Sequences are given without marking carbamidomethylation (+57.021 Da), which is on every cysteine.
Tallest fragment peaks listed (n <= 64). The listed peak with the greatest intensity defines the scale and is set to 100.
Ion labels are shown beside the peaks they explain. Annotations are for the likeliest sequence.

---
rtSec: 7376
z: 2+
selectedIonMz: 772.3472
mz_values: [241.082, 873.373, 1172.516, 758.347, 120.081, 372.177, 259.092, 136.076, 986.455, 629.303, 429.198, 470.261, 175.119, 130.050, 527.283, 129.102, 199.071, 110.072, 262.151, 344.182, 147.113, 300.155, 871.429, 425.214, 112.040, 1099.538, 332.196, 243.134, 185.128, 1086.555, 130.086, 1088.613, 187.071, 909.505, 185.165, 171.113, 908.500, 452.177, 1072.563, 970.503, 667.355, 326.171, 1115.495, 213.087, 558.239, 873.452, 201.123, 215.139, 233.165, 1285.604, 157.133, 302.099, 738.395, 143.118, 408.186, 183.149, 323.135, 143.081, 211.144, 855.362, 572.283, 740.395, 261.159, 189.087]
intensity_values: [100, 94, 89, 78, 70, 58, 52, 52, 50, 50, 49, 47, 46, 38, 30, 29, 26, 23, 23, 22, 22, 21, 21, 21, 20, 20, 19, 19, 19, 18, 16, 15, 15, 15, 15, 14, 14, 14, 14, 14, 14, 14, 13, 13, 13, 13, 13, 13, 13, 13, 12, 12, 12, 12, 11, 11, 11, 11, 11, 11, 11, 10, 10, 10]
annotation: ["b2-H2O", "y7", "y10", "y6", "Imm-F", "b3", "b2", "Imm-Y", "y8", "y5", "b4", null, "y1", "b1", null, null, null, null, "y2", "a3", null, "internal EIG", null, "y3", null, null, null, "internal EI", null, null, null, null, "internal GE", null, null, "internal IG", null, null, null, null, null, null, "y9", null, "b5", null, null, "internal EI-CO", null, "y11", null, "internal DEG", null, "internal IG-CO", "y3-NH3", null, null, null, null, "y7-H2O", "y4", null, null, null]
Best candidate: (+42.01)-SEIGEIDEGFYSR
Estimated probability: 99%
Other contenders: none in contention
Chemical formula: C67H98N16O26 | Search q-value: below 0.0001 | Order not fixed by the main ion series: none

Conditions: Source species: Dicentrarchus labrax. The sample: material: liver; time: 85 days of feeding. Protease: trypsin. Acquired on Q Exactive.